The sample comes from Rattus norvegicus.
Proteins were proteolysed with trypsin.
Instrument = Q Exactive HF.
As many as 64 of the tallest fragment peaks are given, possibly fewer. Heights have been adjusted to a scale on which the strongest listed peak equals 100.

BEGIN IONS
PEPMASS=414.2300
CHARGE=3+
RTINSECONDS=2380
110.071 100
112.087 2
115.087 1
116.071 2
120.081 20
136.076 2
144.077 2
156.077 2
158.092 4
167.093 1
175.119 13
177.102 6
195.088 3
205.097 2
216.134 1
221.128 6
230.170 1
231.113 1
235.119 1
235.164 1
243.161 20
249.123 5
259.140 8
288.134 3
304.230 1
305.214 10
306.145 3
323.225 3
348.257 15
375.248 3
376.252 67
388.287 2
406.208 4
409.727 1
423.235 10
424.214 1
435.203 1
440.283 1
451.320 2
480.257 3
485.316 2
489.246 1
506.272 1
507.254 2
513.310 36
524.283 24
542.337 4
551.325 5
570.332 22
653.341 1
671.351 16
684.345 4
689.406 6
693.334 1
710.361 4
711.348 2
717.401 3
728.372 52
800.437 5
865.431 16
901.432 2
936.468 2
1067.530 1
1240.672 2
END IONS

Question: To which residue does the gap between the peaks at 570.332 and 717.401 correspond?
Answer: Between the peaks lies a gap of 147.069, matching phenylalanine (F), for which the residue mass is 147.068.

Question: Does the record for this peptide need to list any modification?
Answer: Yes, this peptide has a TMTpro tag on the N-terminus.

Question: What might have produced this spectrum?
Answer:
- (+304.21)-AHGFTFTR (prob. 99%)

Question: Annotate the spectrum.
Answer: Imm-H at 110.071, Imm-R-NH3 at 112.087, Imm-F at 120.081, y1-NH3 at 158.092, internal HG-CO at 167.093, y1 at 175.119, internal GF-CO at 177.102, internal HG at 195.088, internal GF at 205.097, internal FT-CO at 221.128, internal FT-H2O at 231.113, internal FT at 249.123, y2-NH3 at 259.140, internal GFT-H2O at 288.134, tag ion at 305.214, internal GFT at 306.145, a1 at 348.257, b1 at 376.252, y3-NH3 at 406.208, b5(2+) at 409.727, y3 at 423.235, y7-H2O(2+) at 424.214, a2 at 485.316, y4-H2O at 506.272, y4-NH3 at 507.254, b2 at 513.310, y4 at 524.283, a3 at 542.337, b3 at 570.332, y5-H2O at 653.341, y5 at 671.351, a4 at 689.406, y6-H2O at 710.361, y6-NH3 at 711.348, b4 at 717.401, y6 at 728.372, b5-H2O at 800.437, y7 at 865.431, precursor at 1240.672

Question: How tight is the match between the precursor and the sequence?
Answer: Calculation gives m/z 414.2301, hence an error of -0.3 ppm.

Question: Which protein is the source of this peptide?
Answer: Pyruvate dehydrogenase E1 component subunit alpha (A0ABK0LJR0), residues 120 to 127 (not unique: other genes encoding it, 1).

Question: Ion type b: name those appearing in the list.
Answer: b1, b2, b3, b4 and b5.